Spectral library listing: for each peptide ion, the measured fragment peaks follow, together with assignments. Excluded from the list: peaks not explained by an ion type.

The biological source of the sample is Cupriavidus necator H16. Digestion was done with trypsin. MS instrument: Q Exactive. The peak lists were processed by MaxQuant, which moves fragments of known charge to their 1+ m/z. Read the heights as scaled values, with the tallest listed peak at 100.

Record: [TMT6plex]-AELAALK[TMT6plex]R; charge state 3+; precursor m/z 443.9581
102.056 11 Imm-E
112.088 5 Imm-R-NH3
157.109 1 y1-H2O
158.093 7 y1-NH3
175.120 34 y1
230.172 34 cleaved tag
273.214 2 a1
301.209 4 b1
402.256 2 a2
430.252 10 b2
515.351 4 y2-NH3
543.336 8 b3
614.373 8 b4
628.439 2 y3-NH3
657.415 22 a5
685.411 7 b5
699.473 2 y4-NH3
716.499 2 y4
770.509 2 y5-NH3
798.494 2 b6
900.622 6 y6
1127.762 2 a7
1155.756 5 b7
1329.868 100 precursor
Probability: 0.99

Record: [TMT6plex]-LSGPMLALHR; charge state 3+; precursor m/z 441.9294
104.054 1 Imm-M
110.072 25 Imm-H
112.088 6 Imm-R-NH3
156.594 3 y2(2+)
157.110 2 y1-H2O
157.135 5 int LA-CO
158.093 7 y1-NH3
175.120 50 y1
185.130 3 int LA
213.136 2 y3(2+)
230.172 43 cleaved tag
248.655 3 y4(2+)
251.152 4 int LH
295.153 10 y2-NH3
312.180 13 y2
315.261 6 a1
322.189 4 int ALH
343.256 11 b1
408.238 3 y3-NH3
412.278 2 b2-H2O
425.263 16 y3
430.289 13 b2
459.316 7 a3
469.300 5 b3-H2O
479.274 5 y4-NH3
487.310 100 b3
496.301 40 y4
609.385 24 y5
687.409 20 a5
715.404 30 b5
740.427 9 y6
800.494 1 a6
828.485 4 b6
Probability: 0.99

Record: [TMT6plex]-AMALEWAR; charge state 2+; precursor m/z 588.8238
102.056 5 Imm-E
104.054 2 Imm-M
112.088 8 Imm-R-NH3
157.109 2 y1-H2O
158.093 12 y1-NH3
159.093 34 Imm-W
175.120 47 y1
229.131 7 y2-NH3
230.172 40 cleaved tag
246.157 3 y2
273.214 7 a1
301.209 12 b1
404.255 3 a2
415.211 5 y3-NH3
432.236 14 y3
475.294 2 a3
503.288 20 b3
616.371 16 b4
674.362 3 y5
717.419 6 a5
745.413 42 b5
876.441 9 y7
903.496 5 a6
931.493 5 b6
1002.530 2 b7
1176.643 100 precursor
Probability: 0.95

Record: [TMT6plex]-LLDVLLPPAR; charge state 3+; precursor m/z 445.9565
112.088 2 Imm-R-NH3
141.103 2 int PA-CO
157.109 2 y1-H2O
158.093 3 y1-NH3
167.119 1 int PP-CO
169.098 4 int PA
172.109 2 y3(2+)
175.120 21 y1
183.150 2 int LP-CO
195.114 2 int PP
211.145 2 int LP
220.636 18 y4(2+)
229.131 3 y2-NH3
230.172 8 cleaved tag
246.157 2 y2
315.261 4 a1
325.200 1 y3-H2O
326.184 10 y3-NH3
343.211 25 y3
343.256 10 b1
422.253 4 y4-H2O
423.237 10 y4-NH3
440.264 79 y4
456.340 7 b2
553.348 15 y5
571.368 100 b3
642.441 6 a4
666.432 4 y6
670.436 57 b4
755.525 4 a5
783.520 23 b5
Probability: 0.99